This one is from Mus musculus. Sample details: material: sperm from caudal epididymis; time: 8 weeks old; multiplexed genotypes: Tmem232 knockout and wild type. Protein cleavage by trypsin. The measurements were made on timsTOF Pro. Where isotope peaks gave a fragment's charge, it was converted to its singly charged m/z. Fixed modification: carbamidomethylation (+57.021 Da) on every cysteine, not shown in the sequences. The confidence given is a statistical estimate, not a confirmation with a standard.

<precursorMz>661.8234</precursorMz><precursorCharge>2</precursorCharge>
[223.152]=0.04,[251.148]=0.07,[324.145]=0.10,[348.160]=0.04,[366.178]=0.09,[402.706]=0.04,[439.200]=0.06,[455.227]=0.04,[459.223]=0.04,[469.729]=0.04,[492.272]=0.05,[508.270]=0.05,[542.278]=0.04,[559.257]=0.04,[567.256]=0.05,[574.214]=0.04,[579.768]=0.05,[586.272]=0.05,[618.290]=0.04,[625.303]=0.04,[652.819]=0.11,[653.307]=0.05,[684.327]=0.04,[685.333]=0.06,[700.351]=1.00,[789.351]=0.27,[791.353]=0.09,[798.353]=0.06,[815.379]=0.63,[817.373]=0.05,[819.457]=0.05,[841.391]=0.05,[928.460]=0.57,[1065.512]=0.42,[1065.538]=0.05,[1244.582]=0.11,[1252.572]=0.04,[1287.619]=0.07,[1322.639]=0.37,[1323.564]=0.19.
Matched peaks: 700.351 = y6, 815.379 = y7 +D, 928.460 = y8 +I, 1065.512 = y9 +H, 508.270 = b4, 439.200 = y4-NH3, 586.272 = y5-NH3, 798.353 = y7-NH3, 652.819 = p-H2O^2, 653.307 = p-NH3^2, 1322.639 = p, 223.152 = HI-CO internal, 251.148 = HI internal, 324.145 = WH internal, 366.178 = HID internal
Plausible peptides:
#1 AWHIDPFGHSR (strong, 85%)
#2 other (very weak, 15%)
Elemental formula: C61H83N19O15
Theoretical neutral mass: 1321.6316 Da
Precursor mass error: +0.5 ppm
Intensity explained: 69%
Backbone bonds with an ion: 4 of 10
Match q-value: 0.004
Protein: Lysosomal alpha-mannosidase (Man2b1, O09159)
Position in protein: 192-202
Termini: one end was not made by the enzyme